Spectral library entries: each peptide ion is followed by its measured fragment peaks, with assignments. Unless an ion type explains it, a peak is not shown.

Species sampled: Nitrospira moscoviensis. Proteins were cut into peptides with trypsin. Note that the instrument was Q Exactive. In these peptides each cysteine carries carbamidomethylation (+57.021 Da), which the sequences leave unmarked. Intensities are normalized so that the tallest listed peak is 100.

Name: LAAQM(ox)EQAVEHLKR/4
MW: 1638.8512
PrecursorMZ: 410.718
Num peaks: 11
157.132 41 a2
175.118 100 y1
185.127 27 b2
277.180 38 y4^2+
303.213 28 y2
391.235 28 y6^2+
416.297 33 y3
426.755 34 y7^2+
482.273 30 y8-NH3^2+
553.356 45 y4
682.399 38 y5
Estimated probability: 99%

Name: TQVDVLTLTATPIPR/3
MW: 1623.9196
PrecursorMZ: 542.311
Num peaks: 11
175.118 37 y1
212.102 12 b2-H2O
230.111 39 b2
255.144 35 y2-NH3
272.170 100 y2
314.170 10 VDV internal
444.207 11 b4
482.307 61 y4
583.355 22 y5
654.394 16 y6
755.439 21 y7
Estimated probability: 99%

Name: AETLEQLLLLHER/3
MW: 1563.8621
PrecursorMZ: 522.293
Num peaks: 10
110.070 53 imm H
173.091 100 a2
175.117 78 y1
201.085 66 b2
304.161 19 y2
441.220 54 y3
554.299 78 y4
667.387 78 y5
780.470 55 y6
893.555 23 y7
Estimated probability: 99%

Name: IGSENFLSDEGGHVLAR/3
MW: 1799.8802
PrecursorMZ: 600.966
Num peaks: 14
143.116 33 a2
158.091 25 y1-NH3
171.111 30 b2
175.118 100 y1
240.133 25 b3-H2O
246.156 26 y2
355.205 31 y7^2+
359.237 27 y3
520.759 35 y10^2+
709.408 36 y7
838.449 33 y8
953.480 28 y9
1040.514 88 y10
1153.583 46 y11
Estimated probability: 99%

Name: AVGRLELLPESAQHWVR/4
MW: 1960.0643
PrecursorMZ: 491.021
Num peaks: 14
143.117 100 a2
171.111 27 b2
175.118 48 y1
456.257 19 GRLE internal
460.264 20 y3
506.749 15 y8^2+
555.272 21 y9^2+
597.320 20 y4
626.361 33 b6
711.451 12 a7
725.383 11 y5
739.446 34 b7
883.451 30 y7
1012.490 22 y8
Estimated probability: 99%